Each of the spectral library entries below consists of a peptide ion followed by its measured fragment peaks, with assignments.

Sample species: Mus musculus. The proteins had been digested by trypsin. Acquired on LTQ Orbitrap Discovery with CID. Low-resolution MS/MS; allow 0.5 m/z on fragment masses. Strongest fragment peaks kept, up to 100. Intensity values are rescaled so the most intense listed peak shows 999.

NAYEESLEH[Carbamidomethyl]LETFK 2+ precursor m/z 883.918
  294.3, 74 <y2>
  331.6, 105
  349.1, 150 <b3>
  395.4, 242
  488.4, 75
  498.3, 75
  506.2, 77 <y4-H2O>
  515.5, 81
  524.4, 230 <y4>
  561.2, 348
  580.4, 93
  581.2, 92
  615.1, 80
  637.4, 293 <y5>
  638.4, 121 <y5 13C>
  645.7, 130
  651.4, 103
  685.1, 96
  700.7, 115
  708.2, 404
  710.1, 248
  761.7, 113
  762.5, 88
  767.9, 138
  772.0, 120
  773.5, 115
  778.7, 135
  779.4, 421
  782.7, 178
  788.5, 98
  790.4, 104 <b7-NH3>
  791.7, 999 <y12++>
  792.5, 198
  801.9, 84
  809.7, 78
  813.5, 96
  821.6, 119
  822.7, 84
  827.2, 178 <y13++>
  828.1, 82
  829.2, 109
  830.0, 361
  830.8, 249
  831.6, 759 <y6>
  832.5, 170 <y6 13C>
  833.6, 80
  840.4, 101
  842.1, 102
  843.4, 77
  847.9, 486
  848.9, 267
  849.8, 88
  852.0, 119
  856.1, 169
  857.3, 151
  927.4, 77
  942.7, 80 <y7-H2O>
  943.5, 87
  960.5, 562 <y7>
  961.6, 251 <y7 13C>
  979.6, 331
  1073.6, 242 <y8>
  1074.5, 101 <y8 13C>
  1080.1, 116
  1080.8, 172
  1081.7, 149
  1129.8, 74
  1130.5, 313 <b9>
  1131.6, 173 <b9 13C>
  1143.7, 82
  1160.6, 546 <y9>
  1161.6, 344 <y9 13C>
  1162.5, 80
  1166.0, 85
  1188.6, 74
  1226.7, 86
  1243.6, 340 <b10>
  1244.6, 202 <b10 13C>
  1271.5, 178
  1272.7, 138
  1289.7, 433 <y10>
  1290.6, 289 <y10 13C>
  1291.7, 77
  1355.6, 119 <b11-NH3>
  1356.6, 105 <b11-NH3 13C>
  1372.6, 487 <b11>
  1373.5, 264 <b11 13C>
  1374.6, 76
  1401.7, 99 <y11-NH3>
  1418.8, 384 <y11>
  1419.8, 180 <y11 13C>
  1455.6, 83 <b12-H2O>
  1456.6, 82
  1473.7, 97 <b12>
  1581.8, 101 <y12>
  1582.7, 91 <y12 13C>
  1602.7, 152 <b13-H2O>
  1604.0, 133
  1620.8, 93 <b13>
  1621.7, 115 <b13 13C>
Match confidence: strong

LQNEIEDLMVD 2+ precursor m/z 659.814
  233.1, 37 <y2>
  273.3, 153
  301.2, 70
  331.6, 33
  338.4, 53
  364.3, 71 <y3>
  399.2, 40
  416.3, 67
  423.4, 37
  430.3, 42
  432.5, 91
  459.2, 43 <y4-H2O>
  472.2, 50
  473.2, 41
  474.5, 44
  477.3, 58 <y4>
  484.2, 43
  485.3, 44 <b4>
  486.3, 57
  510.3, 38
  513.0, 56
  515.6, 45
  518.3, 38
  528.4, 34
  529.3, 38
  530.6, 32
  531.4, 67
  536.1, 43
  540.7, 52
  541.4, 55
  543.7, 167
  545.5, 86
  546.7, 47
  548.7, 42
  558.5, 57
  559.6, 33
  560.5, 33
  570.2, 34
  576.1, 84
  576.9, 97
  579.1, 32
  580.7, 48
  581.5, 48
  582.4, 39
  584.2, 117
  587.0, 33
  592.3, 168 <y5>
  593.3, 999
  594.9, 95
  597.6, 103
  598.5, 129 <b5>
  602.4, 65
  605.5, 48
  606.8, 99
  607.9, 67
  611.2, 56
  613.7, 52
  615.7, 95
  616.8, 69
  618.0, 40
  619.2, 71
  623.2, 180
  624.2, 134
  625.4, 70
  626.6, 49
  628.4, 74
  629.3, 72
  630.1, 113
  632.2, 49
  674.5, 100
  675.6, 36
  687.4, 36
  694.6, 34
  713.5, 58
  721.4, 142 <y6>
  727.3, 347 <b6>
  759.6, 38
  772.7, 36
  777.4, 75
  827.4, 35
  834.4, 41 <y7>
  842.4, 57 <b7>
  844.9, 37
  866.3, 61
  867.2, 98
  873.6, 49
  874.4, 50
  886.3, 40
  890.5, 57
  902.6, 59
  903.6, 61
  938.3, 41
  954.9, 42
  955.5, 372 <b8>
  962.5, 37
  963.6, 37
  1017.6, 447
  1018.7, 200
  1068.5, 37 <b9-H2O>
  1086.5, 751 <b9>
Match confidence: very strong